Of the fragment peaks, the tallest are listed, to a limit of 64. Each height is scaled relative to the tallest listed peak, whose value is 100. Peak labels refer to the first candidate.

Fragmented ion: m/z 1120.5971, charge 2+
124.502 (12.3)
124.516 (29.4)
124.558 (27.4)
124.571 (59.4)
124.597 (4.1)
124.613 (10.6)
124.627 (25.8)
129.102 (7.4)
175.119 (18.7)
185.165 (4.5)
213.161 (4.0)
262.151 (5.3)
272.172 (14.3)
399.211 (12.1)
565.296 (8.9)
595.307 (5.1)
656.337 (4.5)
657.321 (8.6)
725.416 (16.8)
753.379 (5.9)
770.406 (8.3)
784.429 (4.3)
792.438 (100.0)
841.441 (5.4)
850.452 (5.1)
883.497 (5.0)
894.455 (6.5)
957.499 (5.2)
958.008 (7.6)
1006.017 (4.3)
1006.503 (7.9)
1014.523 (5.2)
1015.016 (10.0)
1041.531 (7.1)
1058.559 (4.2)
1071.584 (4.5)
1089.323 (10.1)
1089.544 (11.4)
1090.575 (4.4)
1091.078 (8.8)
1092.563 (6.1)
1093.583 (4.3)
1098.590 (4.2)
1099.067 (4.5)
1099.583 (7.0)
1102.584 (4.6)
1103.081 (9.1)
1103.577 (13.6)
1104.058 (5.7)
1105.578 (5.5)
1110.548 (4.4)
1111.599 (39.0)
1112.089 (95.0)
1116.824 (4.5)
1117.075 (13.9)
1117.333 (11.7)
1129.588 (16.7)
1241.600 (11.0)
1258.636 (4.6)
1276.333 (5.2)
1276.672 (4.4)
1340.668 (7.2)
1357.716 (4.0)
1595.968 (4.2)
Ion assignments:
ion	m/z
y(1)	175.119
y(2)	262.151
y(3)	399.211
y(6)	725.416
y(9)	1058.559
y(10)	1129.588
y(10)^2	565.296
y(11)	1258.636
y(12)	1357.716
y(14)^2	792.438
y(18)^2	957.499
y(19)^2	1014.523
b(2)	213.161
b(7)	657.321
b(8)	770.406
b(9)	883.497
b(11)	1111.599
y(5)-NH3	595.307
y(8)-NH3	894.455
y(9)-NH3	1041.531
y(11)-NH3	1241.600
y(12)-NH3	1340.668
y(15)-NH3^2	841.441
y(19)-NH3^2	1006.017
b(8)-NH3	753.379
b(11)-H2O	1093.583
a(2)	185.165
parent-NH3^2	1112.089
y(18)^2 isotope	958.008
y(19)^2 isotope	1015.016
Suggested sequence: VLNGASDLLVEAFGEIGRHSR, very strong, 99%
Monoisotopic mass: 2239.1709 Da; Mass error: +3.9 ppm; Matched intensity: 55%; Bonds covered: 12 of 20; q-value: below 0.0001; Protein: Endoribonuclease L-PSP (Amuc_1705, B2UMG7); Protein positions: 112-132

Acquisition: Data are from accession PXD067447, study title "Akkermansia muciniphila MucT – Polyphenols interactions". Species sampled: Akkermansia muciniphila ATCC BAA-835. Conditions of this sample: strain: MucT (ATCC BAA-835); material: cells; medium: basal medium; treatment: vehicle control; time: 12 h. The sample was digested using trypsin. MS2 spectra: HCD, acquired on Orbitrap Exploris 480.